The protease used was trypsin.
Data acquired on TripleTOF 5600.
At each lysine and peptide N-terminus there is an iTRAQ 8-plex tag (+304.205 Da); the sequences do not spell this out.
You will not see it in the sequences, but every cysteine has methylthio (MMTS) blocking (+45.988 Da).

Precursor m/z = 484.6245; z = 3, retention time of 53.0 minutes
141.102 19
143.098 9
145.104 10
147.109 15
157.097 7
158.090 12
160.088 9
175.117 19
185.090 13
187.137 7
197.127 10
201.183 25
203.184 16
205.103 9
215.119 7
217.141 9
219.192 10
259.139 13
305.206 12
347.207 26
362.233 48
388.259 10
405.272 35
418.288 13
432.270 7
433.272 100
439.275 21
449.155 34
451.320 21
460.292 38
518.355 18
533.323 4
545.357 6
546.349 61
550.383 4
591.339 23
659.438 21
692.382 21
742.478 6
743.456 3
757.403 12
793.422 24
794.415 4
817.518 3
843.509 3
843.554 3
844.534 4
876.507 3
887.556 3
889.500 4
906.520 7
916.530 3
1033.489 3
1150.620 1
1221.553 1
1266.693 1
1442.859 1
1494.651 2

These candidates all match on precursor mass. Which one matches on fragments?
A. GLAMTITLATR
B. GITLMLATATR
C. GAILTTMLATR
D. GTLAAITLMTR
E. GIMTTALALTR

C, peptide GAILTTMLATR. Matched b and y ion counts: 6 for A, 4 for B, 11 for C, 3 for D and 3 for E.

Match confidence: 0.99
Labelled peaks: y1-NH3 at 158.090, y1 at 175.117, y2-NH3 at 259.139, y3 at 347.207, b1 at 362.233, a2 at 405.272, b2 at 433.272, y4 at 460.292, a3 at 518.355, b3 at 546.349, y5 at 591.339, b4 at 659.438, y6 at 692.382, b5-H2O at 742.478, y7 at 793.422, b6-H2O at 843.509, y8 at 906.520